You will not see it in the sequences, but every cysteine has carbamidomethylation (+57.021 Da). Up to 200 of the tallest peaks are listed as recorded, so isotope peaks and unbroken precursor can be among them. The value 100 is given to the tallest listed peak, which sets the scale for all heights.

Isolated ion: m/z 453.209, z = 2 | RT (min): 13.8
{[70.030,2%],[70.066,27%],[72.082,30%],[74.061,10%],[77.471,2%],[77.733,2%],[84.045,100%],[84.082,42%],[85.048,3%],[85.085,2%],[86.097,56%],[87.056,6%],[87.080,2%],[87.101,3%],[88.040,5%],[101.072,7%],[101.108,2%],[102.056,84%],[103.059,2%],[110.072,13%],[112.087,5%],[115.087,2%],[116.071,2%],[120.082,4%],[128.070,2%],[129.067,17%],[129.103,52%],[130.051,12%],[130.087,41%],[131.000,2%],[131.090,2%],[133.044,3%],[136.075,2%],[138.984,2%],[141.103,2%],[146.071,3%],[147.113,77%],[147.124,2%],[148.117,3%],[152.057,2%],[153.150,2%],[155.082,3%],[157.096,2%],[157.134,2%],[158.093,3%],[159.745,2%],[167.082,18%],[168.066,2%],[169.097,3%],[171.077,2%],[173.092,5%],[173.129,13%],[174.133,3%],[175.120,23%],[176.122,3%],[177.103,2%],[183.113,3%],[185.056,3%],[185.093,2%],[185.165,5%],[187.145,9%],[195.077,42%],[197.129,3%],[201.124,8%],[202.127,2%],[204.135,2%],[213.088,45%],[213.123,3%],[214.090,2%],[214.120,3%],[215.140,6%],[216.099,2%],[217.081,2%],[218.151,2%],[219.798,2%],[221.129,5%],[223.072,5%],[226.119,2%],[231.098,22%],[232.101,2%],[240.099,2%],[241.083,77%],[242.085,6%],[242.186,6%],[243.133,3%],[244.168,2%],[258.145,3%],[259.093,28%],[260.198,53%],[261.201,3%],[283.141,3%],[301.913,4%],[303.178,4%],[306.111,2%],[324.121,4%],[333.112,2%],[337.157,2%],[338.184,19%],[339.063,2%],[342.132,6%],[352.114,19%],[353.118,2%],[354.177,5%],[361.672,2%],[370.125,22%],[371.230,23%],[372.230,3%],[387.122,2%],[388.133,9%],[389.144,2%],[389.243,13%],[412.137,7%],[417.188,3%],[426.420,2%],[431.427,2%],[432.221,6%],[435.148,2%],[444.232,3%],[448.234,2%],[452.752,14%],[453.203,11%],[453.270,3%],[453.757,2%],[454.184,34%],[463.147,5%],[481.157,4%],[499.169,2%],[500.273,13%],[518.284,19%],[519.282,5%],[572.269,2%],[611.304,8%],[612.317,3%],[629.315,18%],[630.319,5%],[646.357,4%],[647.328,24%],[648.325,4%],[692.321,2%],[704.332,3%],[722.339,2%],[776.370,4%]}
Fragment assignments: immonium E-H2O 84.045, immonium K-NH3 84.082, immonium E-H2O isotope 85.048, immonium K-NH3 isotope 85.085, immonium L/I 86.097, immonium L/I isotope 87.101, immonium K 101.108, a1 102.056, a1 isotope 103.059, y1-H2O 129.103, y1-NH3 130.087, y1-NH3 isotope 131.090, y1 147.113, y1 isotope 148.117, int EL-CO 215.140, a2 231.098, a2 isotope 232.101, b2-H2O 241.083, b2-H2O isotope 242.085, y2-H2O 242.186, int EL 243.133, b2 259.093, y2 260.198, y2 isotope 261.201, b3-H2O 370.125, y3-H2O 371.230, y3-H2O isotope 372.230, b3 388.133, y3 389.243, b4-H2O 499.169, y4-H2O 500.273, y4 518.284, y5-H2O 629.315, y5-H2O isotope 630.319, y5 647.328, y5 isotope 648.325, y6 776.370
Assignment: EEEEELK
Confidence: 99%
Next best: -
Modifications: none
Chemical formula: C37H60N8O18
Calculated monoisotopic mass: 904.4026 Da
Intensity explained: 58%
Cleavages seen: 6 of 6
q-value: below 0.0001
Precursor neutral mass: 904.403 Da

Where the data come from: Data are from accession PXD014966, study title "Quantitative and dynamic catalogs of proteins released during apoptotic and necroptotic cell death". Sample organism: Homo sapiens. Sample details: time: 1 h; method: label-free. Proteolysis: trypsin. For these spectra the fragmentation method was HCD.